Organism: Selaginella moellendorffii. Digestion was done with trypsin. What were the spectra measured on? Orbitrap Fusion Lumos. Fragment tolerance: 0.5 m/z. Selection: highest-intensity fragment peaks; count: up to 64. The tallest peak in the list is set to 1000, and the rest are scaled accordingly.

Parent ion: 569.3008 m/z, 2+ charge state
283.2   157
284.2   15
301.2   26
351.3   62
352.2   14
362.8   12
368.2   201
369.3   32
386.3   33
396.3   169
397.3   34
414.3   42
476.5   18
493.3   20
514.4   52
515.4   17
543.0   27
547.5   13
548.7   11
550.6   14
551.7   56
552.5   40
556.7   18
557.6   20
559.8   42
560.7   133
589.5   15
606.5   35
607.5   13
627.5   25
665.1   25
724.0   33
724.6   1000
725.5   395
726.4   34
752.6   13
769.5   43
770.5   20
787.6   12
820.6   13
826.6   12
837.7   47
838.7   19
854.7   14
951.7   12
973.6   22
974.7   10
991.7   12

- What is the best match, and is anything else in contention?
  1. EGNLPLYGFK (99%)

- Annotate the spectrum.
  283.2 = b3-H2O; 301.2 = b3; 351.3 = y3; 352.2 = y3 M+1; 386.3 = a4; 396.3 = b4-H2O; 414.3 = b4; 514.4 = y4; 515.4 = y4 M+1; 560.7 = precursor-H2O(2+); 606.5 = b6-H2O; 627.5 = y5; 724.6 = y6; 725.5 = y6 M+1; 769.5 = b7-H2O; 837.7 = y7; 838.7 = y7 M+1; 973.6 = b9-H2O

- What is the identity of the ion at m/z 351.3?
  m/z 351.3 is due to y3, that is, the last 3 residues (GFK), charge 1+.